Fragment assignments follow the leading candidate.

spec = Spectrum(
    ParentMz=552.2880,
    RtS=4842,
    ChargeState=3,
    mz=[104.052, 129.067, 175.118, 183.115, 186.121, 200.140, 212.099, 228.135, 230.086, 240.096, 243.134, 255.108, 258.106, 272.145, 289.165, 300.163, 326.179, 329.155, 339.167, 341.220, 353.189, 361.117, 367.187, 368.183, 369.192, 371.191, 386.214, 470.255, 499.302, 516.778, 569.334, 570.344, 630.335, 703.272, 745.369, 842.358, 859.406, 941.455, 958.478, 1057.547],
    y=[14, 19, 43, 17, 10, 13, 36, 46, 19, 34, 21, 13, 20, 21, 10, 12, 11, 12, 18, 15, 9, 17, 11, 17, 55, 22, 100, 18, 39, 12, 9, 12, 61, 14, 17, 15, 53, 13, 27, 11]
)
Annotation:
175.12	y1
289.17	y2
386.21	y3
499.30	y4
630.34	y5
745.37	y6
859.41	y7
958.48	y8
1057.55	y9
129.07	b2
228.14	b3
341.22	b4
470.26	b5
369.19	y3-NH3
941.46	y8-NH3
200.14	a3
240.10	internal EQ-H2O
243.13	internal LE
258.11	internal EQ
361.12	internal NDM
371.19	internal LEQ
104.05	Imm-M
Assignment: GAVLEQVVNDMLPNR (99%)
Monoisotopic mass: 1653.8508 Da; Mass error: -5.2 ppm; Matched intensity: 72%; Cleavages seen: 13 of 14; Measured neutral mass: 1653.842 Da; Order not fixed by the main ion series: G1-A2

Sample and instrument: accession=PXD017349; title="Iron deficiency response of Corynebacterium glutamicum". In terms of species, the sample is from Corynebacterium glutamicum ATCC 13032. Recorded for this sample: strain: ATCC 13032; genotype: wild type; material: cells; medium: glucose minimal medium; time: late exponential phase; treatment: regular iron; dose: 36 µM iron. Enzyme used for proteolysis: trypsin. MS used: TripleTOF 6600.